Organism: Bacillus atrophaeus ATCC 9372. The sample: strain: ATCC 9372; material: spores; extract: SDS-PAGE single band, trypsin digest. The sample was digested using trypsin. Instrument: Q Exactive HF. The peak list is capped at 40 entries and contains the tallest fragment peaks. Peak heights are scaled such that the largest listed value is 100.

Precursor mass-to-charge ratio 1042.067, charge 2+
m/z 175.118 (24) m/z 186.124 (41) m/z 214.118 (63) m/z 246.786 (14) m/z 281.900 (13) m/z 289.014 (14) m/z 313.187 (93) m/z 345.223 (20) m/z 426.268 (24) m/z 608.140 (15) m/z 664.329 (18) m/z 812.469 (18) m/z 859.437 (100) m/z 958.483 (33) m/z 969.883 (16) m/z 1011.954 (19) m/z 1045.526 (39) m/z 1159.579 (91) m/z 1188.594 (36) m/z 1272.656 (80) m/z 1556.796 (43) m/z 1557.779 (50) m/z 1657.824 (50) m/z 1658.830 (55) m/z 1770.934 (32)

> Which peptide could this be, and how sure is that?
NVVITGNIINSVGGSNQAGIR
How sure: confident, 99%
Not ruled out: -

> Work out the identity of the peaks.
y9 859.44
b3 313.19
y12 1159.58
y13 1272.66
b2 214.12
y17 isotope 1658.83
y17 1657.82
y16 1556.80
a2 186.12
y11 1045.53
y10 958.48
y18 1770.93
b4 426.27
y1 175.12
y3 345.22

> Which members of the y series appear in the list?
y1, y3, y9, y10, y11, y12, y13, y16, y17 and y18.

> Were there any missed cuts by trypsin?
No, none.